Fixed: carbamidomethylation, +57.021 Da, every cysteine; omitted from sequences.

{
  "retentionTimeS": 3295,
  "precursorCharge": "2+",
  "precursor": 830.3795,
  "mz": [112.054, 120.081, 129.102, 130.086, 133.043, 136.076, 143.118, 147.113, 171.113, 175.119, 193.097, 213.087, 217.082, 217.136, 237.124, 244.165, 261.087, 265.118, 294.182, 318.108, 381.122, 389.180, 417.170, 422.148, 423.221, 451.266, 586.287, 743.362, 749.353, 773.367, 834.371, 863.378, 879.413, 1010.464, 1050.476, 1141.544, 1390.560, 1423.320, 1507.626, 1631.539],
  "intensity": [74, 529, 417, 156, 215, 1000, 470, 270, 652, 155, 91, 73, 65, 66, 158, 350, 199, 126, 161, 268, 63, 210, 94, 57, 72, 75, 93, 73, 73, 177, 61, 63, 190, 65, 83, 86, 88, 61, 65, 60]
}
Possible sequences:
  VAVGYCFNYYEFK, 0.99
Calculated mass: 1658.7439 Da; Protein match: Lipoprotein (TPE_1915, S6A8T5); Protein positions: 900-912; Observed mass: 1658.744 Da
Assigned peaks: {"imm. F": 120.081, "y1-H2O+": 129.102, "y1-NH3+": 130.086, "imm. C(cam)": 133.043, "imm. Y": 136.076, "a2+": 143.118, "y1+": 147.113, "b2+": 171.113, "y2+": 294.182, "GYC internal": 381.122, "CFN internal": 422.148, "y3+": 423.221, "y4+": 586.287, "y5+": 749.353, "y7+": 1010.464, "y10+": 1390.560}

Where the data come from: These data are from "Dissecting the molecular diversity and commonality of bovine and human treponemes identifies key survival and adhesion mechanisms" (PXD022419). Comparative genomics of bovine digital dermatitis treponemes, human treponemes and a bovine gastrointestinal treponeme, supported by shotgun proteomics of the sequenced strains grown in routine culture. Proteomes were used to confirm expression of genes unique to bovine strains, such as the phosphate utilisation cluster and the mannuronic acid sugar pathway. Protease for the digest: trypsin. The instrument was Q Exactive.